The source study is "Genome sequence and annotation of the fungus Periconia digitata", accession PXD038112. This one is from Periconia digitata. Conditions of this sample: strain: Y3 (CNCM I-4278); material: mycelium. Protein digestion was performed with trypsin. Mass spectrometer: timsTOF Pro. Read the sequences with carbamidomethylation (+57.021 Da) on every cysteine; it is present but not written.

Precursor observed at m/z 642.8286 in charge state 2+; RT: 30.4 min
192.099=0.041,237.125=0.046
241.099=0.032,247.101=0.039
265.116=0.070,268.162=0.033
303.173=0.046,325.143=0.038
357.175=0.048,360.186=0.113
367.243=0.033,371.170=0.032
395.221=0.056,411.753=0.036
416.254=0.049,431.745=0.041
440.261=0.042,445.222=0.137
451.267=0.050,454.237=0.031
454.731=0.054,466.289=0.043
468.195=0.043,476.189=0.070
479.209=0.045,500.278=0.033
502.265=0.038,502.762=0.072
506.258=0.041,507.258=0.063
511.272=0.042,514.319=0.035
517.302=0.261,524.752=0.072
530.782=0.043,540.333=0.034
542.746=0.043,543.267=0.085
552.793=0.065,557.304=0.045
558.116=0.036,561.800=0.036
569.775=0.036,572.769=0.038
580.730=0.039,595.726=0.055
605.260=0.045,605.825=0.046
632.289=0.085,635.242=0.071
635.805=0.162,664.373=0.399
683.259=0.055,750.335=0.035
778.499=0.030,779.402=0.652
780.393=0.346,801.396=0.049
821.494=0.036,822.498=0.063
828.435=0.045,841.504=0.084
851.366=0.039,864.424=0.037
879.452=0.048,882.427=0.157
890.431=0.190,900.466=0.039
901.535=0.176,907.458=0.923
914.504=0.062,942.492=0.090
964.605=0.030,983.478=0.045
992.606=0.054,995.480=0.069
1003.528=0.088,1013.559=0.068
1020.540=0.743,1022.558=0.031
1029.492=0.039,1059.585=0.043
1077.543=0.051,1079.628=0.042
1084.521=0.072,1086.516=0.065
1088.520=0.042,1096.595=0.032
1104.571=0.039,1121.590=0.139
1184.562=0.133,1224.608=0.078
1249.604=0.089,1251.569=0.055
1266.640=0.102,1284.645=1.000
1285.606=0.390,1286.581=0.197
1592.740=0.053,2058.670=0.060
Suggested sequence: YTLQDFTIQR 0.99
Chemical formula: C58H89N15O18 | Theoretical neutral mass: 1283.6510 Da | Matched intensity: 50% | Organism: Periconia digitata | Order not fixed by the main ion series: Q9-R10
What each peak is:
- 237.125: a_2
- 265.116: b_2
- 303.173: y_2
- 357.175: int. LQD
- 360.186: b_3-H2O
- 416.254: y_3
- 445.222: y_7-H2O++
- 454.237: y_7++
- 500.278: y_4-NH3
- 502.265: y_8-NH3++
- 506.258: b_4
- 517.302: y_4
- 552.793: y_9-NH3++
- 664.373: y_5
- 750.335: b_6-H2O
- 779.402: y_6
- 890.431: y_7-NH3
- 907.458: y_7
- 1003.528: y_8-NH3
- 1020.540: y_8
- 1104.571: y_9-NH3
- 1121.590: y_9
- 1284.645: precursor